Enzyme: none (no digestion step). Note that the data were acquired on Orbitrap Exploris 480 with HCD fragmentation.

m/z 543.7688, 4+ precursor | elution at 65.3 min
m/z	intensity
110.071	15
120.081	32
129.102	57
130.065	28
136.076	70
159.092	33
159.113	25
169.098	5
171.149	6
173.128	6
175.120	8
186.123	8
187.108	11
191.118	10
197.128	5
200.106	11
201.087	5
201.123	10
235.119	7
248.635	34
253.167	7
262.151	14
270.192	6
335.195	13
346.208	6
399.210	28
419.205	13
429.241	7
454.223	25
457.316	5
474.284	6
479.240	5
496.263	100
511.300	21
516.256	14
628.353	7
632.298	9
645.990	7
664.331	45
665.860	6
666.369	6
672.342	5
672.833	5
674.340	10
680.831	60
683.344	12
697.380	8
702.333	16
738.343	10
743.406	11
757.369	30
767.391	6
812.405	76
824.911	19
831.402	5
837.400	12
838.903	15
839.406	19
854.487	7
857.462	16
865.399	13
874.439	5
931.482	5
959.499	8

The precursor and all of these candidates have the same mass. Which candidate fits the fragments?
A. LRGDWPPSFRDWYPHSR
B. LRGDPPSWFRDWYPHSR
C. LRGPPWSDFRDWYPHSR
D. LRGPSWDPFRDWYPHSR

D, peptide LRGPSWDPFRDWYPHSR. Totals of matched b and y ions: 11 for A, 11 for B, 11 for C and 16 for D.

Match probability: 0.99
Ions assigned:
496.263	y4
812.405	b7
136.076	immonium Y
680.831	y10++
664.331	b11++
248.635	y4++
159.092	immonium W
120.081	immonium F
757.369	b12++
399.210	y3
454.223	y10+++
511.300	b5
839.406	b13++ iso1
702.333	internal PFRDW
110.071	immonium H
838.903	b13++
262.151	y2
516.256	internal DPFR
419.205	internal FRD
865.399	internal PFRDWY
200.106	y3++
738.343	y11++
175.120	y1
697.380	b6
235.119	internal PH
253.167	b2-NH3
270.192	b2
479.240	y4-NH3